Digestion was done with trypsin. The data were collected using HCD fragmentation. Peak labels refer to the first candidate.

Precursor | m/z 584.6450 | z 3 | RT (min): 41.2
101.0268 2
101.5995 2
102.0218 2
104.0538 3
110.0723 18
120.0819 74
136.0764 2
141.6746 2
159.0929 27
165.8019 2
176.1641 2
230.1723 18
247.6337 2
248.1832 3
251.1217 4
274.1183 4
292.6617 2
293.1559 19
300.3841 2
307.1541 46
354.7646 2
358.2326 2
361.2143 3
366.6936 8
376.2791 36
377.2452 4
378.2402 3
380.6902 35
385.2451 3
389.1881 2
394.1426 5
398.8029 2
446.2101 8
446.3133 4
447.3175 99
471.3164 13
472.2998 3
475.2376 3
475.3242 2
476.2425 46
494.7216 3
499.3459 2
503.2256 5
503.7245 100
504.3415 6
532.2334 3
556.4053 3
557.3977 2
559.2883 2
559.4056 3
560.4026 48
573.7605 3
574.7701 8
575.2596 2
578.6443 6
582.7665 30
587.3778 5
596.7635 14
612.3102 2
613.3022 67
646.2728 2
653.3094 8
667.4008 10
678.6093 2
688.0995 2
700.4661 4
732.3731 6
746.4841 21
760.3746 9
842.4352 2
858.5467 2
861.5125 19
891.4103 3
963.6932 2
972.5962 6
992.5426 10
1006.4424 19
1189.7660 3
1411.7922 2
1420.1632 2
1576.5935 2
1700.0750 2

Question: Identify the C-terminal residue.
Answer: The residue is lysine (K).

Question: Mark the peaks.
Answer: 376.2791 (y1+ +K(+229.16)); 447.3175 (y2+ +A); 560.4026 (y3+ +L); 746.4841 (y4+ +W); 861.5125 (y5+ +D); 361.2143 (b1+ +(+229.16)-M); 476.2425 (b2+ +D); 613.3022 (b3+ +H); 307.1541 (b3++); 760.3746 (b4+ +F); 380.6902 (b4++); 891.4103 (b5+ +M); 446.2101 (b5++); 1006.4424 (b6+ +D); 503.7245 (b6++); 596.7635 (b7++ +W); 653.3094 (b8++ +L); 494.7216 (b6-H2O++); 732.3731 (a4+); 578.6443 (precursor-H2O+++); 104.0538 (Imm-M); 110.0723 (Imm-H); 120.0819 (Imm-F); 159.0929 (Imm-W); 230.1723 (cleaved tag)

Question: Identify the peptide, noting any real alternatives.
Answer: (+229.16)-MDHFMDWLAK(+229.16)
Assignment confidence: near certain, 99%